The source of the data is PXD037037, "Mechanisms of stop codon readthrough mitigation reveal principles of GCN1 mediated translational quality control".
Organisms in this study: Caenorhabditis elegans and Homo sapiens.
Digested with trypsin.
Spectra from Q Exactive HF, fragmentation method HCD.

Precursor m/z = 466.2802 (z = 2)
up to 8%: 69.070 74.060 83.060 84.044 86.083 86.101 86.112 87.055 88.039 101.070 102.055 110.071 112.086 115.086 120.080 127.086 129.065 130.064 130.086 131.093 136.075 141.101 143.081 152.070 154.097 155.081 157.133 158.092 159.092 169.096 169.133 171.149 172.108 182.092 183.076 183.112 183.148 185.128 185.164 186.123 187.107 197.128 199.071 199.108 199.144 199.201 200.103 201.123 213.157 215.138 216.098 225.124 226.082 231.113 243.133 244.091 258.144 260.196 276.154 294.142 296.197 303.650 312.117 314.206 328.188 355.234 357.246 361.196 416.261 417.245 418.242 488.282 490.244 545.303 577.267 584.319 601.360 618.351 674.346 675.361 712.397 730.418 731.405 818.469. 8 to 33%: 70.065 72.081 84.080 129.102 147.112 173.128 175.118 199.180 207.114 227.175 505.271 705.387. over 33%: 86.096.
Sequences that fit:
1. LLSISGK[Carboxymethyl]R, 0.75
2. anything else, 0.25
Measured neutral mass: 930.546 Da
What each peak is: 86.096 = imm(L/I); 112.086 = imm(R-NH3); 158.092 = y1-NH3; 173.128 = internal-LS-CO; 175.118 = y1; 183.112 = internal-LS-H2O; 199.180 = a2; 201.123 = internal-LS; 227.175 = b2; 258.144 = internal-ISG; 296.197 = b3-H2O; 314.206 = b3; 418.242 = y3; 505.271 = y4; 618.351 = y5; 705.387 = y6; 818.469 = y7